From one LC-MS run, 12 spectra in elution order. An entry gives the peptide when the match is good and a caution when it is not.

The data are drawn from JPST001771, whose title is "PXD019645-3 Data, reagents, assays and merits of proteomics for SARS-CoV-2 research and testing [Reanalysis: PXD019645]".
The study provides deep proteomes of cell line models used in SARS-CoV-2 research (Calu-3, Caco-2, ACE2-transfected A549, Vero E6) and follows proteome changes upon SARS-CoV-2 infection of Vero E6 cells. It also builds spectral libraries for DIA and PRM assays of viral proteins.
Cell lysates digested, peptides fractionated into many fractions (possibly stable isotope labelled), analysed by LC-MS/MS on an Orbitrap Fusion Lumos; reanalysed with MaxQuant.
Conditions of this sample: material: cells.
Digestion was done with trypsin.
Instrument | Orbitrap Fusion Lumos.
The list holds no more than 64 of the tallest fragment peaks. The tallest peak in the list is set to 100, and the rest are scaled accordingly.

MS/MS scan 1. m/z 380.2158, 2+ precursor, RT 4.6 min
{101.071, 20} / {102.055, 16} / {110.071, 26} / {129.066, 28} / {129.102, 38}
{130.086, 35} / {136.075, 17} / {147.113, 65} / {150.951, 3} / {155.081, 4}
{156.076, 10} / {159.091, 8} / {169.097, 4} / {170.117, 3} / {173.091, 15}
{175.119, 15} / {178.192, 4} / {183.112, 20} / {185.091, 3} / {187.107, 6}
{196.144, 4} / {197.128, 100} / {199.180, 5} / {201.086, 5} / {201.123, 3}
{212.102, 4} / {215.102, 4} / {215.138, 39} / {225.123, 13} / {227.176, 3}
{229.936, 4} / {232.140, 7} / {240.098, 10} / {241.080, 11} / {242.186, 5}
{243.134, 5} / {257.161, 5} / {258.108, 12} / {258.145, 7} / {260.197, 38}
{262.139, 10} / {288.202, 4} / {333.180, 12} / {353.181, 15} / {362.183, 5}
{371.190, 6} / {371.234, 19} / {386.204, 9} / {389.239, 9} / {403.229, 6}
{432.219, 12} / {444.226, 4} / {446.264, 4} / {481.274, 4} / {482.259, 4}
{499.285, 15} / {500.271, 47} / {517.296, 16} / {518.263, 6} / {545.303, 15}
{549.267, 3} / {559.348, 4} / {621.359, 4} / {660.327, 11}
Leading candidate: AELGELK
How sure: about even
Other candidates: ADAIEIK (less likely)
The evidence is split between these peptides.
Peaks accounted for for the first candidate: {"immonium E": 102.055, "y1-H2O": 129.102, "y1-NH3": 130.086, "y1": 147.113, "a2": 173.091, "b2": 201.086, "y2-H2O": 242.186, "y2": 260.197, "b4-H2O": 353.181, "b4": 371.190, "y3-H2O": 371.234, "y3": 389.239, "y4": 446.264, "y5": 559.348}

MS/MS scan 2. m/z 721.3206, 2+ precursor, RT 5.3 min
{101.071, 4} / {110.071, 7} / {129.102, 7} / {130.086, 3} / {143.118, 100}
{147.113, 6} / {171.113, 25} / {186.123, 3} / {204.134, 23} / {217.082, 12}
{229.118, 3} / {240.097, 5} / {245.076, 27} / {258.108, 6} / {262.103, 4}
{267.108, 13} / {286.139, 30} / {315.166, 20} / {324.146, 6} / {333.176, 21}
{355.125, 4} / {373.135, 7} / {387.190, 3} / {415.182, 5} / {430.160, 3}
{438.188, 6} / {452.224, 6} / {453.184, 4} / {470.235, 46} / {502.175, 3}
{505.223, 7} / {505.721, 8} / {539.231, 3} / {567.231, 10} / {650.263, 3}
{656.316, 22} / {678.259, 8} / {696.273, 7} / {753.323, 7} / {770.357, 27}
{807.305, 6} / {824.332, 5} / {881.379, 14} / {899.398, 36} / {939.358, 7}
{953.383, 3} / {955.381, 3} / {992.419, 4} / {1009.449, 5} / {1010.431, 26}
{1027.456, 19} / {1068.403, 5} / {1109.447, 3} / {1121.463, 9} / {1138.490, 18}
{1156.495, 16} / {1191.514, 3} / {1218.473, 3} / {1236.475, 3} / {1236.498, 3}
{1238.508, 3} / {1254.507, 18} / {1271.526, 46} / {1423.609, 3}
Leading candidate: no reliable match

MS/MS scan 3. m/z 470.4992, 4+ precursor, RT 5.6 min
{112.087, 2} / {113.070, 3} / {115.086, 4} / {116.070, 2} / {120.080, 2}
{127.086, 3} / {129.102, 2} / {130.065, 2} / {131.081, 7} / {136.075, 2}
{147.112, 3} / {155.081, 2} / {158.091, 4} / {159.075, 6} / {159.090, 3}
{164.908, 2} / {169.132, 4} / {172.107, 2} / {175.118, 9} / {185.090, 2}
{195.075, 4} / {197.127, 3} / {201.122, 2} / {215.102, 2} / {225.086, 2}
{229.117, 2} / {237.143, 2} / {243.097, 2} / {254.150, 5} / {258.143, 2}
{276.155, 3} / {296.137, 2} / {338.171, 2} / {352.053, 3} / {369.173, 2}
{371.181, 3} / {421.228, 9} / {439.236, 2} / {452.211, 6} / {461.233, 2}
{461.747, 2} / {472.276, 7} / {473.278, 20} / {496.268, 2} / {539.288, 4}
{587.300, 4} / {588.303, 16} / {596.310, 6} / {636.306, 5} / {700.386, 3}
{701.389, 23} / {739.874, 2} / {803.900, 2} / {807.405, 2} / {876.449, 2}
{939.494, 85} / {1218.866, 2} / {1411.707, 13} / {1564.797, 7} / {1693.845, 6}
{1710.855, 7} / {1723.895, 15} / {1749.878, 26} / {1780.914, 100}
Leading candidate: unknown

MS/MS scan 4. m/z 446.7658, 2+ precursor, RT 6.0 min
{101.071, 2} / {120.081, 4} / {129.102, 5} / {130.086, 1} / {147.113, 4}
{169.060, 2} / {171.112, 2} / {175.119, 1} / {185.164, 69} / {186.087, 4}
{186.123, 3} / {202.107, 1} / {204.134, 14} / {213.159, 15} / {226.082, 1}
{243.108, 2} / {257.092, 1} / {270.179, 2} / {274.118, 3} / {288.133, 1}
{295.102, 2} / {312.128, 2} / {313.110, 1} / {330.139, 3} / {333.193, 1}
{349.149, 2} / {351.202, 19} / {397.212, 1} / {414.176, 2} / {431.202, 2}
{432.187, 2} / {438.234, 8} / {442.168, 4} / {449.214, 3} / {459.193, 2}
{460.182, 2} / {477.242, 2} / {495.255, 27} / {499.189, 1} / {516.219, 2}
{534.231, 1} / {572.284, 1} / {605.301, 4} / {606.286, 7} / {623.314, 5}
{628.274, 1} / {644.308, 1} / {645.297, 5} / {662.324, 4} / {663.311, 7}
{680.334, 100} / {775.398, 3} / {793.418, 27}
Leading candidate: VLGKGSFGK
How sure: highly likely
Other candidates: VIGKGSFGK (less likely)
Mass alone cannot separate the I and L versions.
Error: -0.8 ppm
Peaks accounted for for the first candidate: {"immonium F": 120.081, "y1-H2O": 129.102, "y1-NH3": 130.086, "y1": 147.113, "int(LG)": 171.112, "a2": 185.164, "y2-H2O": 186.123, "y2": 204.134, "b2": 213.159, "b3": 270.179, "y3-H2O": 333.193, "int(GSFG)": 349.149, "y3": 351.202, "y4": 438.234, "y5-H2O": 477.242, "y5": 495.255}

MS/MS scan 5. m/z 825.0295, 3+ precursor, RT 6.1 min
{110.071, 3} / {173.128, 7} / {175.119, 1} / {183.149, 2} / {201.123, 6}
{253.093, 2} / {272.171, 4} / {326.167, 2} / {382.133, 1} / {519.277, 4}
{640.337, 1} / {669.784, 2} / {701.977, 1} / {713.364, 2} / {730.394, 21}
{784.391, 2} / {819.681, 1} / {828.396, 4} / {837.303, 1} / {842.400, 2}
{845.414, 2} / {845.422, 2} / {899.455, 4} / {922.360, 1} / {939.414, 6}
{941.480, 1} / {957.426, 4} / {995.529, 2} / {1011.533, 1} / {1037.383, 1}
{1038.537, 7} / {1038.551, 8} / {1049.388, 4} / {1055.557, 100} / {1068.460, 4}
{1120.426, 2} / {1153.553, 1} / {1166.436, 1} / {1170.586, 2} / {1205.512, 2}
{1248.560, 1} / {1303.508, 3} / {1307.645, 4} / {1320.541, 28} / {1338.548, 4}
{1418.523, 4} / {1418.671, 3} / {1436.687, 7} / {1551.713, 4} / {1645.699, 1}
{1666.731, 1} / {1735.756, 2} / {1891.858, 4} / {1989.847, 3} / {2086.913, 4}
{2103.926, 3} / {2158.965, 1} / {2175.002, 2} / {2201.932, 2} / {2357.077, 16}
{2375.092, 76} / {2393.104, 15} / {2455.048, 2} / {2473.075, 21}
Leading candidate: unidentified

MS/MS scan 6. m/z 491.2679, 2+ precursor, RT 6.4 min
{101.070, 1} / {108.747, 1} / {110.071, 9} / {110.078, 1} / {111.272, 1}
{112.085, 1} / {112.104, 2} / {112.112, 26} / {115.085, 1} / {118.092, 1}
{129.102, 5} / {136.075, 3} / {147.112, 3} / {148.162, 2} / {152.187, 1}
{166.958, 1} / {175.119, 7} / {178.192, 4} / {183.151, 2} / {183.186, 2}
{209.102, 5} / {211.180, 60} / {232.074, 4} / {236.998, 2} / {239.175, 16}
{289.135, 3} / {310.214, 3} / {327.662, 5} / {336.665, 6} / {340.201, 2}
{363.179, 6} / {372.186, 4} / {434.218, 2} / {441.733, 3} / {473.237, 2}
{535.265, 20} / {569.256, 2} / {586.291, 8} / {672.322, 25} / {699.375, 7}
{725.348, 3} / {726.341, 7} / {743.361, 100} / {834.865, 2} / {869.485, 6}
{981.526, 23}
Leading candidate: unassigned

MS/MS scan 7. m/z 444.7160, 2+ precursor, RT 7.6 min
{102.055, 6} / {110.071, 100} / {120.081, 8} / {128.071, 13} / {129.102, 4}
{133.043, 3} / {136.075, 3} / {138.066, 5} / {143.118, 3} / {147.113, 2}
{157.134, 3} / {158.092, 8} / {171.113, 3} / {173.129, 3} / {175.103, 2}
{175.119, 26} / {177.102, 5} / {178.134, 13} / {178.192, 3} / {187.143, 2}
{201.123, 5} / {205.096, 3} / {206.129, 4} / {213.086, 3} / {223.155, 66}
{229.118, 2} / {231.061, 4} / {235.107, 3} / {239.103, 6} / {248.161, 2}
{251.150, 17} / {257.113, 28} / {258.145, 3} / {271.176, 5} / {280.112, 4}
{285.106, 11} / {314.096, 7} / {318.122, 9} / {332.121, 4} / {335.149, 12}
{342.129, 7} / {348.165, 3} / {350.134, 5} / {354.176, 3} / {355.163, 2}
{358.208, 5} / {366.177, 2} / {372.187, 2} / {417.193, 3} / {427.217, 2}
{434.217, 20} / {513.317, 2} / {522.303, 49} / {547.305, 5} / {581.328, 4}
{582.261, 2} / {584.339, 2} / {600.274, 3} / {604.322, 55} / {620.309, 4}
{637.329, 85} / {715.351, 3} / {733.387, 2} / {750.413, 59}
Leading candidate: no reliable match

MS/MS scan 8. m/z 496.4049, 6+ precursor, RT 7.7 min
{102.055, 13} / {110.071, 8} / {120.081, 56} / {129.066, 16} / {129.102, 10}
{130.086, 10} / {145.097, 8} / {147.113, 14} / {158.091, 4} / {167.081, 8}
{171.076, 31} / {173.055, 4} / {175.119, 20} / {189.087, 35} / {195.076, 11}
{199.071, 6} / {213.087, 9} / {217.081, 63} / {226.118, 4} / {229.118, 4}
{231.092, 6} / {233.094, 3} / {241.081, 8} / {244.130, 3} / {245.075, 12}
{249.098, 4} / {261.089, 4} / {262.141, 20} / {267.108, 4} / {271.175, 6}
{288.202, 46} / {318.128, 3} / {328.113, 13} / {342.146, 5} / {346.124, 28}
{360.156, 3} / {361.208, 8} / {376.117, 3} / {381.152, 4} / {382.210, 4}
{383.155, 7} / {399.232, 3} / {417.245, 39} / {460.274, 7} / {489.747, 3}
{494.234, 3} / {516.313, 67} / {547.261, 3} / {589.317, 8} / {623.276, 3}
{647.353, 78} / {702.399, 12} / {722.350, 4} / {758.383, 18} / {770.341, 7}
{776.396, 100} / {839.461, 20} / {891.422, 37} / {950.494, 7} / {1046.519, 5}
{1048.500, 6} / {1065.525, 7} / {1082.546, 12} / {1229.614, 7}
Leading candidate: unassigned

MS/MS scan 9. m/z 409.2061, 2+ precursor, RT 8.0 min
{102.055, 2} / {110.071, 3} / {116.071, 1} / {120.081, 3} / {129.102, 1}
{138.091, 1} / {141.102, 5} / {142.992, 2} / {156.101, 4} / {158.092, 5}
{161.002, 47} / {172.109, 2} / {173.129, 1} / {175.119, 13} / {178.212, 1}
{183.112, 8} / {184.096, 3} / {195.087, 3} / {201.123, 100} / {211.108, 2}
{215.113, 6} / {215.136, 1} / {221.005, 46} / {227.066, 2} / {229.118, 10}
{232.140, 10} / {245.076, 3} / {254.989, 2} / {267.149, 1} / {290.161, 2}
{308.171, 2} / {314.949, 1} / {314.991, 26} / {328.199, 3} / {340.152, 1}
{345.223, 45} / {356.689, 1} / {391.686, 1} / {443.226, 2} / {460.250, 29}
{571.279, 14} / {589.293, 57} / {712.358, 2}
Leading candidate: DLEDLGR
How sure: highly likely
Other candidates: none in contention
Error: -0.1 ppm
Peaks accounted for: {"immonium E": 102.055, "y1-NH3": 158.092, "y1": 175.119, "a2": 201.123, "b2-H2O": 211.108, "y2-NH3": 215.113, "int(ED-H2O)": 227.066, "b2": 229.118, "y2": 232.140, "int(ED)": 245.076, "y3-NH3": 328.199, "b3-H2O": 340.152, "y3": 345.223, "y4-NH3": 443.226, "y4": 460.250, "y5-H2O": 571.279, "y5": 589.293}

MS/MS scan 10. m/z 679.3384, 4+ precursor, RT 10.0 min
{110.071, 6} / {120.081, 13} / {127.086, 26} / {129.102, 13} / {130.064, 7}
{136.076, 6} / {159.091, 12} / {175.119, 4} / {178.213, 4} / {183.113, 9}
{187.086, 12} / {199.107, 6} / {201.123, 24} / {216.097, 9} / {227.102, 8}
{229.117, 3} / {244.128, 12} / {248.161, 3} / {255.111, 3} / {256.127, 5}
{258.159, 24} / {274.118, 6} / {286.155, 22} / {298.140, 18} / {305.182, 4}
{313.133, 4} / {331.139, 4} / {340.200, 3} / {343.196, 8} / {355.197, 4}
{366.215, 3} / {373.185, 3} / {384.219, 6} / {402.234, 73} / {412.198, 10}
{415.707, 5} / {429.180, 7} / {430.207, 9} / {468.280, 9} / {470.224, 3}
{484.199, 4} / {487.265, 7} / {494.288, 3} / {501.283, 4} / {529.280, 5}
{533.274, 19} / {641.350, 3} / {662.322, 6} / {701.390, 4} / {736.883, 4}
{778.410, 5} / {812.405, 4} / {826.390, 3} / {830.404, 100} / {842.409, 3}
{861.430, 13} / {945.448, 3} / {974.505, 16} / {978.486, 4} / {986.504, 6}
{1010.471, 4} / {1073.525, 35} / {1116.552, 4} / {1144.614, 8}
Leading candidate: none found

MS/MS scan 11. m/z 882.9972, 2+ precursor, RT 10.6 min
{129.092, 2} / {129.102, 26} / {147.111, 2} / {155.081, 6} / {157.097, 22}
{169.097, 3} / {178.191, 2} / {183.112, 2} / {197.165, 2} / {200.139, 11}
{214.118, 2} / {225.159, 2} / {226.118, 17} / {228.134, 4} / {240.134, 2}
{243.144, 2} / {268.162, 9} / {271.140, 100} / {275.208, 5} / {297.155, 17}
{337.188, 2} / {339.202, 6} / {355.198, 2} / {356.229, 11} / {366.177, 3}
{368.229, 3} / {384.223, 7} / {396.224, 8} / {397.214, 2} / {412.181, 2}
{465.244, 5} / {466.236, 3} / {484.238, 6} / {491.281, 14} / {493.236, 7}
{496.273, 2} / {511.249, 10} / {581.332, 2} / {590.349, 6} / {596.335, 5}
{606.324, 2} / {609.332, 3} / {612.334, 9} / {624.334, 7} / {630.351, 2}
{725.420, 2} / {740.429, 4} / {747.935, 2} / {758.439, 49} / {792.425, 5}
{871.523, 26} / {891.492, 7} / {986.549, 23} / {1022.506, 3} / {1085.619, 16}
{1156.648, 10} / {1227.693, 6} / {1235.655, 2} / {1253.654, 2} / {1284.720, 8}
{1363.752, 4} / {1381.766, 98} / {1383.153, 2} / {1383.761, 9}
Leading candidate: unassigned

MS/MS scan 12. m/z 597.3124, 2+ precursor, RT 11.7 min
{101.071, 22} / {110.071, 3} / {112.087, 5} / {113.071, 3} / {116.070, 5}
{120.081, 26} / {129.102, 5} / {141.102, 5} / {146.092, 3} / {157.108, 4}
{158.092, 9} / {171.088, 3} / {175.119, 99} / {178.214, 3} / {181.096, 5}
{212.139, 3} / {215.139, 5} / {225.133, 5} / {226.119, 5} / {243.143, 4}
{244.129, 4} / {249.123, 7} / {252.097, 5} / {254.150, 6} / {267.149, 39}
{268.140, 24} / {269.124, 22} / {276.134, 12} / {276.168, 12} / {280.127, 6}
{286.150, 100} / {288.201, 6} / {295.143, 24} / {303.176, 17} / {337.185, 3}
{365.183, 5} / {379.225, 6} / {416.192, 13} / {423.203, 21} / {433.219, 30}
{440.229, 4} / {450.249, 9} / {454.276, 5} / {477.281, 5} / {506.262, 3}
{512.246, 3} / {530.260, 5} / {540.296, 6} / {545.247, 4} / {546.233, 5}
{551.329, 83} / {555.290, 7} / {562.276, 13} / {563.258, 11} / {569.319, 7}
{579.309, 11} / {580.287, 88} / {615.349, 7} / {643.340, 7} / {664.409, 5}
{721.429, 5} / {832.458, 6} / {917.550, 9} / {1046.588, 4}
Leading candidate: unassigned